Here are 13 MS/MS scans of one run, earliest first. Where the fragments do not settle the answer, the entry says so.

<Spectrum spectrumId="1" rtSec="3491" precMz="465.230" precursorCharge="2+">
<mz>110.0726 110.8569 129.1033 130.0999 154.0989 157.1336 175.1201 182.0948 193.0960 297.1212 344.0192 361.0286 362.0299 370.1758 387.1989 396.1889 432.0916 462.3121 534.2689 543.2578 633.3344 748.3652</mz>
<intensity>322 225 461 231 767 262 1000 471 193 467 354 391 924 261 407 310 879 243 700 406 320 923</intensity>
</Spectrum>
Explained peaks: none made
Sequence: unidentified
Observed mass: 928.445 Da

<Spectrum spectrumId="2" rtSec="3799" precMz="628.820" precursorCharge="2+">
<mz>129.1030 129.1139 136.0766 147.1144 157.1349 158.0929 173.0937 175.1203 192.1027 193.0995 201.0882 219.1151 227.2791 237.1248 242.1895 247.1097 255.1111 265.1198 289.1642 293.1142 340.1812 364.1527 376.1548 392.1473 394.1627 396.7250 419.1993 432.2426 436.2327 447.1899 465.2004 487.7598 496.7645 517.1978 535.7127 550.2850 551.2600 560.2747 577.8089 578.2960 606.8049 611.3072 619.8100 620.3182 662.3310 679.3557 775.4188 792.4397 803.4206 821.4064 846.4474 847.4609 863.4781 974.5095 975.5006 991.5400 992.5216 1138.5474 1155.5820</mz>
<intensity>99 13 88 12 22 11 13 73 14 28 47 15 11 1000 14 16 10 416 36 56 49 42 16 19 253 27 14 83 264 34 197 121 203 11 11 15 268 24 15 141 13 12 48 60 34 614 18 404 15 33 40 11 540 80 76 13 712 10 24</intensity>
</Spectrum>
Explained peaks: 175.12 (y_1+), 289.16 (y_2+), 436.23 (y_3+), 551.26 (y_4+), 679.36 (y_5+), 340.18 (y_5++), 792.44 (y_6+), 396.73 (y_6++), 863.48 (y_7+), 432.24 (y_7++), 992.52 (y_8+), 496.76 (y_8++), 1155.58 (y_9+), 578.30 (y_9++), 265.12 (b_2+), 394.16 (b_3+), 465.20 (b_4+), 821.41 (b_7+), 158.09 (y_1-NH3+), 662.33 (y_5-NH3+), 775.42 (y_6-NH3+), 846.45 (y_7-NH3+), 974.51 (y_8-H2O+), 975.50 (y_8-NH3+), 487.76 (y_8-H2O++), 247.11 (b_2-H2O+), 376.15 (b_3-H2O+), 447.19 (b_4-H2O+), 560.27 (b_5-H2O+), 237.12 (a_2+), 619.81 (precursor-H2O++), 173.09 (Q[+0.9840]A-CO internal), 201.09 (Q[+0.9840]A internal), 242.19 (IK internal), 293.11 (YQ[+0.9840] internal), 364.15 (YQ[+0.9840]A internal), 129.11 (imm(R)), 136.08 (imm(Y))
Sequence: TYQ[+0.9840]AIKDFNR
Confidence: 99%
Alternatives: -
Modifications: deamidation on Q3
Observed mass: 1255.625 Da

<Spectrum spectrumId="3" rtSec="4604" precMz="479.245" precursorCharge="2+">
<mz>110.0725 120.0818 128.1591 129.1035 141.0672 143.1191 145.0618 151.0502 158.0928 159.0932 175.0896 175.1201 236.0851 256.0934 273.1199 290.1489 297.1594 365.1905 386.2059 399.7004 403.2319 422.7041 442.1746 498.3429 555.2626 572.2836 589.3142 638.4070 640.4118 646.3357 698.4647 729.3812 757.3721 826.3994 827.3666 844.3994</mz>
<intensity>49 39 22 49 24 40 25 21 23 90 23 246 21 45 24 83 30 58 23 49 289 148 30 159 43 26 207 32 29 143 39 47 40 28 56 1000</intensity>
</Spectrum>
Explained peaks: 175.12 (y_1+), 290.15 (y_2+), 403.23 (y_3+), 589.31 (y_4+), 646.34 (y_5+), 729.38 (y_6+), 365.19 (y_6++), 844.40 (y_7+), 422.70 (y_7++), 555.26 (b_5+), 158.09 (y_1-NH3+), 273.12 (y_2-NH3+), 386.21 (y_3-NH3+), 572.28 (y_4-NH3+), 826.40 (y_7-H2O+), 827.37 (y_7-NH3+), 141.07 (T[-18.0106]G internal), 256.09 (DT[-18.0106]G internal), 442.17 (DT[-18.0106]GW internal), 159.09 (imm(W))
Sequence: IDT[-18.0106]GWLDR
Confidence: 85%
Alternatives: other 15%
Modifications: dehydration on T3
Observed mass: 956.475 Da

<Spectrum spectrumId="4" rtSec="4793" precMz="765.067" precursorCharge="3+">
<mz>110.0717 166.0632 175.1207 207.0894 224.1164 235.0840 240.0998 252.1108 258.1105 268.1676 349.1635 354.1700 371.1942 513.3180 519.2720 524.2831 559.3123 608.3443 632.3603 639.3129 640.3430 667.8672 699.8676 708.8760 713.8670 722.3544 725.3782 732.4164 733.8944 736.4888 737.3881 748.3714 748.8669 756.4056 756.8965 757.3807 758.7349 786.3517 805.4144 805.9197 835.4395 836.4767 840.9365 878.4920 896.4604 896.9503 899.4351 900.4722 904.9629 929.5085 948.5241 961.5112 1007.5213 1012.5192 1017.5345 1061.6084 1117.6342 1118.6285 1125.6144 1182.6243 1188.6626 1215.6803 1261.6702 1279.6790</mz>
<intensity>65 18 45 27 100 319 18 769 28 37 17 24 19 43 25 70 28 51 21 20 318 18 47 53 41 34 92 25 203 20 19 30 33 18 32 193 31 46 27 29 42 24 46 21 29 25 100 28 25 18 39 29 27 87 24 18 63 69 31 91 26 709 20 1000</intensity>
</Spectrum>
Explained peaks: 175.12 (y_1+), 900.47 (y_7+), 805.41 (y_14++), 840.94 (y_15++), 904.96 (y_16++), 961.51 (y_17++), 258.11 (b_2+), 371.19 (b_3+), 836.48 (y_7-CH4SO+), 896.46 (y_16-NH3++), 929.51 (y_17-CH4SO++), 240.10 (b_2-H2O+), 354.17 (b_3-NH3+), 758.73 (precursor-H2O+++), 110.07 (imm(H)), 805.92 (y_14++ M+1)
Sequence: QEILQASGELSHVHIQSM[+15.9949]LR isolated at M+1
Confidence: 80%
Alternatives: QEILQASGELSHVH[+15.9949]IQSMLR isolated at M+1 5%
Observed mass: 2292.179 Da (M+1 peak)

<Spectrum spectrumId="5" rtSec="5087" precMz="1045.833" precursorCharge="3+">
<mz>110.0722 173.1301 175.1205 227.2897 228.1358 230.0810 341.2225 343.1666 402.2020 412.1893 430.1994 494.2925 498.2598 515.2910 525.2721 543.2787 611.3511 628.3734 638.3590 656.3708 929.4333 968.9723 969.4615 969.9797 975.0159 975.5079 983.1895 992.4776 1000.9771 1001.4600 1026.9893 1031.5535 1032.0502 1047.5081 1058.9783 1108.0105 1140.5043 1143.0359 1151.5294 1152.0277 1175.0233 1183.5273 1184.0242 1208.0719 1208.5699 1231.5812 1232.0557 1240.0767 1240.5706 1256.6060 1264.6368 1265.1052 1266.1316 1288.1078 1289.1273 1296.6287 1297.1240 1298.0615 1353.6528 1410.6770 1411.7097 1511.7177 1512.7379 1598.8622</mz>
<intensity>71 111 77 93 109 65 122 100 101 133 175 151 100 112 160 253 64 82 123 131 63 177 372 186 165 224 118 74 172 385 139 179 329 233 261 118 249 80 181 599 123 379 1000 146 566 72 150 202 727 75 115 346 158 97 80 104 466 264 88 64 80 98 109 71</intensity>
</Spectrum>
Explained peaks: none made
Sequence: unknown
Observed mass: 3134.477 Da

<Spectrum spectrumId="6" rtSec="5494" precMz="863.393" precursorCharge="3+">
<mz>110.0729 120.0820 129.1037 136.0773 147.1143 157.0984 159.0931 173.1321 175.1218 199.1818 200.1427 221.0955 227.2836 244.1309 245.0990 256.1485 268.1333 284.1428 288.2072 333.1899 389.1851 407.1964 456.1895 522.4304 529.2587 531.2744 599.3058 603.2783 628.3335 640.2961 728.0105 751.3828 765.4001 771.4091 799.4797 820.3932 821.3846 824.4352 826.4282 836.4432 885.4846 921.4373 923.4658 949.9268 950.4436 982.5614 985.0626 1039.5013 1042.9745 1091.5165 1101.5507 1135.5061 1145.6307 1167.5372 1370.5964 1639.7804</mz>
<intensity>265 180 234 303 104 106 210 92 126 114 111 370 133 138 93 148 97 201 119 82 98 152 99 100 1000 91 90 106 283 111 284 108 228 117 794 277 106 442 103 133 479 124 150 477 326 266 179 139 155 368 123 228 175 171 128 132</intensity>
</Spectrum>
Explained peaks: 175.12 (y_1+), 529.26 (y_4+), 628.33 (y_5+), 765.40 (y_6+), 923.47 (y_8+), 1167.54 (y_10+), 1639.78 (y_14+), 820.39 (y_14++), 949.93 (y_17++), 1042.97 (y_18++), 221.10 (b_2+), 407.20 (b_4+), 389.19 (b_4-H2O+), 244.13 (GVS internal), 110.07 (imm(H)), 120.08 (imm(F)), 136.08 (imm(Y)), 159.09 (imm(W))
Sequence: YGVSPWGDSPIDFEDSAHVPC[+57.0215]PR
Confidence: 90%
Alternatives: -
Modifications: carbamidomethylation on C21
Observed mass: 2587.157 Da

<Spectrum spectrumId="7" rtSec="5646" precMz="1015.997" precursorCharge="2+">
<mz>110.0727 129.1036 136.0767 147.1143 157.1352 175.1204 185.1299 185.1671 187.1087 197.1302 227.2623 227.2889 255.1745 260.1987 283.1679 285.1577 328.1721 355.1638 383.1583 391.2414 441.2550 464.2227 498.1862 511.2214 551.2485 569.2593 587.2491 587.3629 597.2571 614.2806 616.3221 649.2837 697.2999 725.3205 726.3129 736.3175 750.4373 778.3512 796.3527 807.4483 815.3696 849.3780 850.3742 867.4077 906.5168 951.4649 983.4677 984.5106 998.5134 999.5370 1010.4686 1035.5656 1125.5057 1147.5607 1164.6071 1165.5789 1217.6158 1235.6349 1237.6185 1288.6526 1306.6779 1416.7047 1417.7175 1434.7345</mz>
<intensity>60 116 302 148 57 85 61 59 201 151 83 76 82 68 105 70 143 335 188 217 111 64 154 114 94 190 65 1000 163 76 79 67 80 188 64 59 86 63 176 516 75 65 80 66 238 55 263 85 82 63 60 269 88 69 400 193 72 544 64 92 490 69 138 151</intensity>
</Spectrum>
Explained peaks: 147.11 (y_1+), 260.20 (y_2+), 391.24 (y_3+), 587.36 (y_5+), 750.44 (y_6+), 807.45 (y_7+), 906.52 (y_8+), 1035.57 (y_9+), 1164.61 (y_10+), 1235.63 (y_11+), 1306.68 (y_12+), 1434.73 (y_13+), 597.26 (b_6+), 725.32 (b_7+), 796.35 (b_8+), 129.10 (y_1-H2O+), 1217.62 (y_11-H2O+), 1288.65 (y_12-H2O+), 1417.72 (y_13-NH3+), 778.35 (b_8-H2O+), 849.38 (b_9-H2O+), 850.37 (b_9-NH3+), 569.26 (a_6+), 197.13 (PV internal), 328.17 (PVM internal), 441.26 (PVMI internal), 136.08 (imm(Y))
Sequence: D[-18.0106]VDDGLQAAEEVGYPVMIK
Confidence: 30%
Alternatives: DVDD[-18.0106]GLQAAEEVGYPVMIK 30%; DVD[-18.0106]DGLQAAEEVGYPVMIK 30%
Observed mass: 2029.979 Da

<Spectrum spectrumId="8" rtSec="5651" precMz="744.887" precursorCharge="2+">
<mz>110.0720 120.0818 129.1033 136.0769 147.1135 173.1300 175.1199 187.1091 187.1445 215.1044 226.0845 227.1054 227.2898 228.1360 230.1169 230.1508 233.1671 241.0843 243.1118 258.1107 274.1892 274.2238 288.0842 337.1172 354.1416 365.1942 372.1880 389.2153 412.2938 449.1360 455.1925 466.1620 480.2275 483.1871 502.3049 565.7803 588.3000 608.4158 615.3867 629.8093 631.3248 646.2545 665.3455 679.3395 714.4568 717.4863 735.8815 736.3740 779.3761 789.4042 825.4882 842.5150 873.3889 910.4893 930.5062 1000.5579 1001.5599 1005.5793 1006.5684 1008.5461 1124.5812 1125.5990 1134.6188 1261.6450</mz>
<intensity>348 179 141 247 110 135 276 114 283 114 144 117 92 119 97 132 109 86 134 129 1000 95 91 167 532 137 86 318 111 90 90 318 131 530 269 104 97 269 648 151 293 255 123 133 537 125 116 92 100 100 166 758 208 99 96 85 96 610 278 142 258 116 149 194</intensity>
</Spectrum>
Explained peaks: 910.49 (y_8+), 1124.58 (y_10+), 1261.65 (y_11+), 631.32 (y_11++), 228.14 (b_3+), 365.19 (b_4+), 480.23 (b_5+), 629.81 (b_12++), 679.34 (b_13++), 735.88 (precursor-H2O++), 736.37 (precursor-NH3++), 110.07 (imm(H))
Sequence: GAVHDVKDVLDSVL, carrying a sodium ion in place of a proton (+21.982 Da) at an undetermined site
Confidence: 40%
Alternatives: other 60%
Observed mass: 1487.759 Da

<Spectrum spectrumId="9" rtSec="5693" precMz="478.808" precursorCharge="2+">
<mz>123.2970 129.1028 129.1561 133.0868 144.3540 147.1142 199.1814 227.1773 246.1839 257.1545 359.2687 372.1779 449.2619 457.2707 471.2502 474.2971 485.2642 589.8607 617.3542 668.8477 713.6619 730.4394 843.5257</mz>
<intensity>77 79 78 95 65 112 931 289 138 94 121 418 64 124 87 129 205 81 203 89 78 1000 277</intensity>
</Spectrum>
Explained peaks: 147.11 (y_1+), 246.18 (y_2+), 359.27 (y_3+), 474.30 (y_4+), 617.35 (y_5+), 730.44 (y_6+), 843.53 (y_7+), 227.18 (b_2+), 129.10 (y_1-H2O+), 457.27 (y_4-NH3+), 199.18 (a_2+), 372.18 (LE[+14.0157]D internal), 471.25 (E[+14.0157]DLV internal), 485.26 (LLE[+14.0157]D internal)
Sequence: LLLE[+14.0157]DLVK
Confidence: 90%
Alternatives: -
Modifications: methylation on E4
Observed mass: 955.601 Da

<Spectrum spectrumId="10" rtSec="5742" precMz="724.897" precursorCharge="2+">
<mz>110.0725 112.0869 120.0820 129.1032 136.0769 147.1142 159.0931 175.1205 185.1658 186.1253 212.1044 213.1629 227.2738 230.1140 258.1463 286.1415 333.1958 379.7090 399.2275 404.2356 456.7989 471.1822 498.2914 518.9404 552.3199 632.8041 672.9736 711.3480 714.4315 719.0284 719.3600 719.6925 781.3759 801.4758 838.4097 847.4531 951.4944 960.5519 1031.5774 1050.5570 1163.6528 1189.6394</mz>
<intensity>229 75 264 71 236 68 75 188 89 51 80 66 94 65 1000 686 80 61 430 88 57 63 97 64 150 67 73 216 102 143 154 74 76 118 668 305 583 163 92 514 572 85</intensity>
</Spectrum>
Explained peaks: 175.12 (y_1+), 552.32 (y_4+), 781.38 (y_6+), 838.41 (y_7+), 951.49 (y_8+), 1050.56 (y_9+), 1163.65 (y_10+), 286.14 (b_2+), 399.23 (b_3+), 498.29 (b_4+), 258.15 (a_2+), 185.17 (IV-CO internal), 213.16 (IV internal), 112.09 (imm(R-NH3)), 136.08 (imm(Y))
Sequence: [+57.0215]-DIIVIGNDITYR
Confidence: 40%
Alternatives: D[+57.0215]IIVIGNDITYR 30%; other 30%
Observed mass: 1447.779 Da

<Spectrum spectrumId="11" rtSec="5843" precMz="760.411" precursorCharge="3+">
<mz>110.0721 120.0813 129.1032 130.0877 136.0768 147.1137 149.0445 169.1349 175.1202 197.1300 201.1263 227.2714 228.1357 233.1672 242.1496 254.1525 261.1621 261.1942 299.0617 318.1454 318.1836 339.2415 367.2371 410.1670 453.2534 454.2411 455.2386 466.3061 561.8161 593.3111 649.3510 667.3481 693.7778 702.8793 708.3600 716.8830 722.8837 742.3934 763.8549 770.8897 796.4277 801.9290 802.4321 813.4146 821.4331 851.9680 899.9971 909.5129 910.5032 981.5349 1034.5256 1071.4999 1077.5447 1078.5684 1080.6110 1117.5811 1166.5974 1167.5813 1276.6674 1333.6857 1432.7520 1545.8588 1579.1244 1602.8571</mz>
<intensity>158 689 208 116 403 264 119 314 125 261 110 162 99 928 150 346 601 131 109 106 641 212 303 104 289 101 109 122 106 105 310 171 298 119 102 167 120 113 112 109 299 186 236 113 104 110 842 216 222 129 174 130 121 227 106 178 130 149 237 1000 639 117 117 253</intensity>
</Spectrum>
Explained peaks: 147.11 (y_1+), 649.35 (y_6+), 796.43 (y_7+), 909.51 (y_8+), 1276.67 (y_12+), 1333.69 (y_13+), 667.35 (y_13++), 1432.75 (y_14+), 716.88 (y_14++), 1545.86 (y_15+), 1602.86 (y_16+), 801.93 (y_16++), 900.00 (y_18++), 981.53 (y_19++), 261.16 (b_2+), 318.18 (b_3+), 129.10 (y_1-H2O+), 130.09 (y_1-NH3+), 708.36 (y_14-NH3++), 233.17 (a_2+), 169.13 (PV-CO internal), 197.13 (PV internal), 254.15 (PVG internal), 318.15 (GYP internal), 367.24 (PVGI internal), 466.31 (PVGIV internal), 120.08 (imm(F)), 136.08 (imm(Y)), 802.43 (y_16++ M+1)
Sequence: IFGYPVGIVGN[-17.0265]NGVLFSESAKK
Confidence: 35%
Alternatives: IFGYPVGIVGNN[-17.0265]GVLFSESAKK 35%; other 30%
Observed mass: 2278.211 Da

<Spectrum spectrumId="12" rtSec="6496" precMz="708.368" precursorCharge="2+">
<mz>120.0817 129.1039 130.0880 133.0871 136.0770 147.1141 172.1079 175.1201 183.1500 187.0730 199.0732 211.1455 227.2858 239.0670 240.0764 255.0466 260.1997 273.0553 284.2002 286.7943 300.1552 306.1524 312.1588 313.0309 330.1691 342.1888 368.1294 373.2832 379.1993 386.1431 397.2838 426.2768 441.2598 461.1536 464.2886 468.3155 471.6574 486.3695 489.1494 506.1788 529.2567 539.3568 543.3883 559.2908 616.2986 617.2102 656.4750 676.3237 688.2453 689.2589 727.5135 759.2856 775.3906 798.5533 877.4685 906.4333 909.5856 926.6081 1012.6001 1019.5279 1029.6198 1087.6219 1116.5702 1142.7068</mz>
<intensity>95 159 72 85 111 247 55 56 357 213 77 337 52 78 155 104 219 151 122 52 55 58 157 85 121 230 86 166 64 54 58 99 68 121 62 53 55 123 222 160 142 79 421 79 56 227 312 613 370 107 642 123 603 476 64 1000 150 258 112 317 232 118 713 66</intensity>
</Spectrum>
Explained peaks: 175.12 (y_1+), 529.26 (y_4+), 676.32 (y_5+), 775.39 (y_6+), 906.43 (y_7+), 1019.53 (y_8+), 1116.57 (y_9+), 187.07 (b_2+), 300.16 (b_3+), 379.20 (b_4-H2O+), 342.19 (PLM internal), 120.08 (imm(F))
Sequence: EGLPLMVFAN[-17.0265]WR
Confidence: 70%
Alternatives: other 30%
Observed mass: 1414.721 Da

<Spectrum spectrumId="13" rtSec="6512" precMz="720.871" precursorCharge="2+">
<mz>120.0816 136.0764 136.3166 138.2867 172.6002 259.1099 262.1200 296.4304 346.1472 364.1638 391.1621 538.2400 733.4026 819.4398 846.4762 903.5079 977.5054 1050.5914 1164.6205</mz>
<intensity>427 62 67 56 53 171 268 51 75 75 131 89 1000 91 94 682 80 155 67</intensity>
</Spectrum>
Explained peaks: 846.48 (y_7+), 903.51 (y_8+), 1050.59 (y_9+), 391.16 (b_4+), 538.24 (b_5+), 262.12 (GFG internal), 120.08 (imm(F))
Sequence: FGEGFGNC[+57.0215]KILAK
Confidence: 70%
Alternatives: other 30%
Observed mass: 1439.727 Da

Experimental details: The sample is from Homo sapiens. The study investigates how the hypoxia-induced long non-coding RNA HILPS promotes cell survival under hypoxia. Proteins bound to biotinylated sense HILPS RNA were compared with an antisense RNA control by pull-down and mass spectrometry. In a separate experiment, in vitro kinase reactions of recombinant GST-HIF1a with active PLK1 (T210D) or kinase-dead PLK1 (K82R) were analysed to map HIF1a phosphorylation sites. Experimental condition: material: RNA pull-down eluate; treatment: bait: biotinylated antisense HILPS RNA (control). Proteins were cut into peptides with trypsin. For these measurements the instrument was Q Exactive and fragmentation was done by HCD.